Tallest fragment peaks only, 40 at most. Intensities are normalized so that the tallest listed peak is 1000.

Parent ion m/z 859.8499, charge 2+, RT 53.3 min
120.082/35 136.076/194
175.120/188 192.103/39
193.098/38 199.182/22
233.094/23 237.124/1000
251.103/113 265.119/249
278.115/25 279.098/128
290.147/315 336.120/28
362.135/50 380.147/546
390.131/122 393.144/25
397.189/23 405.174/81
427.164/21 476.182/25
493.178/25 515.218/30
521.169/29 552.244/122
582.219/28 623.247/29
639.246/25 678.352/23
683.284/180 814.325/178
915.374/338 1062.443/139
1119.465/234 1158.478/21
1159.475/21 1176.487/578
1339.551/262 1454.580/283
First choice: TYDYGGFTMMFDDR
How sure: firm
Close rivals: none in contention
Modified residues: none; Elemental formula: C76H103N17O25S2; Precursor error: +5.8 ppm; Matched intensity: 92%; Protein: Heterogeneous nuclear ribonucleoprotein K (HNRNPK, P61978); Location: 233-246; Species: Homo sapiens; Precursor neutral mass: 1717.685 Da
Assignments:
120.082: F immonium
136.076: Y immonium
175.120: y1
237.124: a2
251.103: YD-CO internal
265.119: b2
278.115: YGG internal
279.098: YD internal
290.147: y2
336.120: DYG internal
362.135: b3-H2O
380.147: b3
393.144: DYGG internal
405.174: y3
552.244: y4
582.219: b5-H2O
639.246: b6-H2O
683.284: y5
814.325: y6
915.374: y7
1062.443: y8
1119.465: y9
1158.478: y10-H2O
1159.475: y10-H2O+i
1176.487: y10
1339.551: y11
1454.580: y12

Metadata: This sample is of Homo sapiens origin. These are HCD spectra.